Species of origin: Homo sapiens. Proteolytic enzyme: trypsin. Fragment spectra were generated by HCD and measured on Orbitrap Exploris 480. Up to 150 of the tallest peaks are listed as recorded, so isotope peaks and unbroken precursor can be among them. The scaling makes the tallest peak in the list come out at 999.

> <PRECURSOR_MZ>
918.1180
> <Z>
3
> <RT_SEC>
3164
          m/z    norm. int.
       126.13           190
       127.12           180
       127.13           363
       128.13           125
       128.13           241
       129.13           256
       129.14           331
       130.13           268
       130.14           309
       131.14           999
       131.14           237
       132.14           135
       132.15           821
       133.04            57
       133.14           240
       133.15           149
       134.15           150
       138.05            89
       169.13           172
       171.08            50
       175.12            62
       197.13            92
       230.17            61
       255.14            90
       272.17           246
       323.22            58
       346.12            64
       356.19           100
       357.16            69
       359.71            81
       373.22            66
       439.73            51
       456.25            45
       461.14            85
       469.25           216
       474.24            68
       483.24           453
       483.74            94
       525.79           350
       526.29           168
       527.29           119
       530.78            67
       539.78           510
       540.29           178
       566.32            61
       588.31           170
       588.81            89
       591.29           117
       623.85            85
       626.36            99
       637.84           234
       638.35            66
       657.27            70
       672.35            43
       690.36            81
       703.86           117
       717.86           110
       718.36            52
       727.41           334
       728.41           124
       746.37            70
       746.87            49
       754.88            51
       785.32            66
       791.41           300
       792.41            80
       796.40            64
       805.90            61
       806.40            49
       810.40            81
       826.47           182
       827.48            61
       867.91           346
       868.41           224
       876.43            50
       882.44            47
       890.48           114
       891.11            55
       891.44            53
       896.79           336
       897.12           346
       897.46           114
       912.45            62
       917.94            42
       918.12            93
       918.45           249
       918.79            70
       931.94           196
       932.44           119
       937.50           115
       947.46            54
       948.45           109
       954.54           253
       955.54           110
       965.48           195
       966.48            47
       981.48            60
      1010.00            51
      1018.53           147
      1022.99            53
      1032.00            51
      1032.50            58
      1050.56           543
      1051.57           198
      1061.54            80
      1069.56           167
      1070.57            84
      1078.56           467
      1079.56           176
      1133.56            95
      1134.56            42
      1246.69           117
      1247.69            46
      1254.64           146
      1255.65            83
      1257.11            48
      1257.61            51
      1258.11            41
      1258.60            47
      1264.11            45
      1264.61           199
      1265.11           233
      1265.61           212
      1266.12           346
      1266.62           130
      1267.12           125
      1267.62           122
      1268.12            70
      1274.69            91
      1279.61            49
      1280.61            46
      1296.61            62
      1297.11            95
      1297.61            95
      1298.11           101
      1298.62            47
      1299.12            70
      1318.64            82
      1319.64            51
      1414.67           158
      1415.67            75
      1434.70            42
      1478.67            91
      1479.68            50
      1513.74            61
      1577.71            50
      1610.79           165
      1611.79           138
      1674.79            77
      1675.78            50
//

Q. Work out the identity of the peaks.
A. 126.13 (tag reporter) | 127.12 (tag reporter) | 127.13 (tag reporter) | 128.13 (tag reporter) | 128.13 (tag reporter) | 129.13 (tag reporter) | 129.14 (tag reporter) | 130.13 (tag reporter) | 130.14 (tag reporter) | 131.14 (tag reporter) | 131.14 (tag reporter) | 132.14 (tag reporter) | 132.15 (tag reporter) | 133.04 (imm C(cam)) | 133.14 (tag reporter) | 133.15 (tag reporter) | 134.15 (tag reporter) | 169.13 (PV-CO internal) | 175.12 (y(1)) | 197.13 (PV internal) | 255.14 (y(2)-NH3) | 272.17 (y(2)) | 346.12 (C[+57.0215]GQ internal) | 356.19 (y(3)-NH3) | 357.16 (PVC[+57.0215] internal) | 359.71 (b(3)++) | 373.22 (y(3)) | 439.73 (b(4)++) | 456.25 (y(4)-CH4SO) | 461.14 (C[+57.0215]GQD internal) | 474.24 (b(5)-H2O++) | 483.24 (b(5)++) | 483.74 (b(5)++ M+1) | 527.29 (y(5)-CH4SO) | 530.78 (b(6)-H2O++) | 539.78 (b(6)++) | 540.29 (b(6)++ M+1) | 588.31 (b(7)++) | 588.81 (b(7)++ M+1) | 591.29 (y(5)) | 626.36 (y(6)-CH4SO) | 637.84 (b(8)++) | 638.35 (b(8)++ M+1) | 657.27 (PVC[+57.0215]GQD internal) | 672.35 (y(6)-H2O) | 690.36 (y(6)) | 717.86 (b(9)++) | 718.36 (b(9)++ M+1) | 727.41 (y(7)-CH4SO) | 728.41 (y(7)-CH4SO M+1) | 746.37 (b(10)++) | 746.87 (b(10)++ M+1) | 791.41 (y(7)) | 792.41 (y(7) M+1) | 810.40 (b(11)++) | 826.47 (y(8)-CH4SO) | 827.48 (y(8)-CH4SO M+1) | 867.91 (b(12)++) | 868.41 (b(12)++ M+1) | 890.48 (y(8)) | 896.79 (precursor-CH4SO+++) | 897.12 (precursor-CH4SO+++ M+1) | 897.46 (precursor-CH4SO+++ M+2) | 912.45 (precursor-NH3+++) | 918.12 (precursor+++) | 918.45 (precursor+++ M+1) | 918.79 (precursor+++ M+2) | 931.94 (b(13)++) | 932.44 (b(13)++ M+1) | 947.46 (b(5)-H2O) | 948.45 (b(5)-NH3) | 954.54 (y(9)-CH4SO) | 955.54 (y(9)-CH4SO M+1) | 965.48 (b(5)) | 966.48 (b(5) M+1) | 981.48 (b(14)++) | 1018.53 (y(9)) | 1022.99 (b(15)-H2O++) | 1032.00 (b(15)++) | 1032.50 (b(15)++ M+1) | 1050.56 (a(6)) | 1051.57 (a(6) M+1) | 1061.54 (b(6)-NH3) | 1069.56 (y(10)-CH4SO) | 1070.57 (y(10)-CH4SO M+1) | 1078.56 (b(6)) | 1079.56 (b(6) M+1) | 1133.56 (y(10)) | 1134.56 (y(10) M+1) | 1246.69 (a(8)) | 1247.69 (a(8) M+1) | 1254.64 (y(12)-CH4SO) | 1255.65 (y(12)-CH4SO M+1) | 1274.69 (b(8)) | 1318.64 (y(12)) | 1319.64 (y(12) M+1) | 1414.67 (y(13)-CH4SO) | 1415.67 (y(13)-CH4SO M+1) | 1434.70 (b(9)) | 1478.67 (y(13)) | 1479.68 (y(13) M+1) | 1513.74 (y(14)-CH4SO) | 1610.79 (y(15)-CH4SO) | 1611.79 (y(15)-CH4SO M+1) | 1674.79 (y(15)) | 1675.78 (y(15) M+1)

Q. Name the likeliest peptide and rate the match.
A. [+304.2071]-RQEC[+57.0215]SIPVC[+57.0215]GQDQVTVAM[+15.9949]TPR (confidence 0.99)